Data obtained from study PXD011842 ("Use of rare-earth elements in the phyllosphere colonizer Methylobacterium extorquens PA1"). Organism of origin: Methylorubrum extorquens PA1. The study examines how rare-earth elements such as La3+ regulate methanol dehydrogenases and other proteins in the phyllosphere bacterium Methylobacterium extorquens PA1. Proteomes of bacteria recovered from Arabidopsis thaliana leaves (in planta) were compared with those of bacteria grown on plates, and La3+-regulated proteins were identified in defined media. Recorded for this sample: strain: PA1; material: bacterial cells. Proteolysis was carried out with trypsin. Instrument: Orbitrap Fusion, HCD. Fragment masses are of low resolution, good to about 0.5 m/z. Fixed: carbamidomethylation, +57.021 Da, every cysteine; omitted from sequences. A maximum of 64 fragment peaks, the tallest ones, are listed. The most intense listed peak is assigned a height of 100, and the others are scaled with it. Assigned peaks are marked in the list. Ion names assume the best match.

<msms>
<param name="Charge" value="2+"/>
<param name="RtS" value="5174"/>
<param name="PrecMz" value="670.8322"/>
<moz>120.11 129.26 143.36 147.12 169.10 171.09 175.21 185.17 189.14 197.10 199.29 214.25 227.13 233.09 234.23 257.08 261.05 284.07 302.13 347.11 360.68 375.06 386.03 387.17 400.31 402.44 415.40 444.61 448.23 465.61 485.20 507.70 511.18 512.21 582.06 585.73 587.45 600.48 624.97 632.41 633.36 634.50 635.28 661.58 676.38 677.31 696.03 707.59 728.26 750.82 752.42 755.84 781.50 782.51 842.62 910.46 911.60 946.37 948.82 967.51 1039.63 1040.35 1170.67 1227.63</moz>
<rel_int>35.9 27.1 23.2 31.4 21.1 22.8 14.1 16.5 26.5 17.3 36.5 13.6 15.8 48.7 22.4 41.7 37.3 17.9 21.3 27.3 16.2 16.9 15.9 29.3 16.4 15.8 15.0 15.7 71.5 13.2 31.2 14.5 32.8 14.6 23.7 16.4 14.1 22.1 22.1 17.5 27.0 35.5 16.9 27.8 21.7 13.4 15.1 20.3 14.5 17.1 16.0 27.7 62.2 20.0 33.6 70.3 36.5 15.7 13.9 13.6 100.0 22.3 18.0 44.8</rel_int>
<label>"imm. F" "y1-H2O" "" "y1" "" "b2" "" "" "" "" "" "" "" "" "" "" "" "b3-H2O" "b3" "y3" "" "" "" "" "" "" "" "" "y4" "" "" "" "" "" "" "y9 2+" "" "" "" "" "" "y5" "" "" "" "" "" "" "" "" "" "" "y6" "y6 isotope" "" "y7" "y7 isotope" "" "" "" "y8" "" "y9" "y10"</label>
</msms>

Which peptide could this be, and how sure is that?
1) LGMEEFWTSLK - 99%

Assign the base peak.
The signal at m/z 1039.63 corresponds to y8, namely the last 8 residues (EEFWTSLK), charge 1+.